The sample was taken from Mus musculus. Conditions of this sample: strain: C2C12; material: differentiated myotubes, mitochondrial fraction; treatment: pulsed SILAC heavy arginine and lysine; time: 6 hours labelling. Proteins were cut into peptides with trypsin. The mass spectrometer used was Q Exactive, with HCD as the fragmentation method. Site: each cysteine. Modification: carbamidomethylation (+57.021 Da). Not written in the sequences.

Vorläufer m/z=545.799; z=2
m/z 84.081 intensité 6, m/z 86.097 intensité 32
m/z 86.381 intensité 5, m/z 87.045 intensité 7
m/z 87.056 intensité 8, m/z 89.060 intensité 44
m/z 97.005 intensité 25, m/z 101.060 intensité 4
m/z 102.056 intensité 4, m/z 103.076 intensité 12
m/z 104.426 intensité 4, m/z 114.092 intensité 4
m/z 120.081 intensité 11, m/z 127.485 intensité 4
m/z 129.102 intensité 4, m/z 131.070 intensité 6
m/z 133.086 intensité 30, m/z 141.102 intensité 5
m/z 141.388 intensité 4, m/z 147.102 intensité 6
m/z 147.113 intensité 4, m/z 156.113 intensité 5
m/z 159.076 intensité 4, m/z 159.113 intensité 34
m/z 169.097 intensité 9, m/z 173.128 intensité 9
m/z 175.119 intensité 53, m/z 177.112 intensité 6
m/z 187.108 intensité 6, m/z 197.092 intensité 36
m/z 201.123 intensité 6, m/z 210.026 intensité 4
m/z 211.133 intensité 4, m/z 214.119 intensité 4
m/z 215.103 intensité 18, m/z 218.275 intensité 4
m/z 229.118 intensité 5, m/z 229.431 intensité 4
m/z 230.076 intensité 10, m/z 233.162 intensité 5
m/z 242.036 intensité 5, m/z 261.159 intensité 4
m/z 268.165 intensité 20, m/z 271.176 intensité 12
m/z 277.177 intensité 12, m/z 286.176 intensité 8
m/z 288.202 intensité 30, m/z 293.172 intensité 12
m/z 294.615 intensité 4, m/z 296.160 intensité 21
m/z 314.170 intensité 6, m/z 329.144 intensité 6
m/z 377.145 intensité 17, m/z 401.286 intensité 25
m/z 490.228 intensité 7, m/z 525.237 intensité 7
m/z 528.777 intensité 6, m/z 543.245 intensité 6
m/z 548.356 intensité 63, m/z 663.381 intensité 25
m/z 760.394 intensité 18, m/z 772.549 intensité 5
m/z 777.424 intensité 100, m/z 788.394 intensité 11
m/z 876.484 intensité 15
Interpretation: (+27.99)-VSVNDFIIR
Certainty: 85%
Also possible: none found
Modified residues: formylation on the N-terminus; Calculated mass: 1089.5819 Da; Intensity explained: 61%; Backbone bonds with an ion: 7 of 8; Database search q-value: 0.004; Protein: Pyruvate dehydrogenase protein X component, mitochondrial (Pdhx, Q8BKZ9); Protein positions: 326-334; Protein's organism: Mus musculus
Peaks accounted for: 175.119 (y1); 288.202 (y2); 401.286 (y3); 548.356 (y4); 663.381 (y5); 777.424 (y6); 876.484 (y7); 215.103 (b2); 314.170 (b3); 543.245 (b5); 271.176 (y2-NH3); 760.394 (y6-NH3); 197.092 (b2-H2O); 296.160 (b3-H2O); 187.108 (a2); 286.176 (a3); 214.119 (internal-VN); 230.076 (internal-ND); 233.162 (internal-FI-CO); 261.159 (internal-FI); 329.144 (internal-VND); 377.145 (internal-NDF); 490.228 (internal-NDFI); 86.097 (imm L/I); 87.056 (imm N); 120.081 (imm F)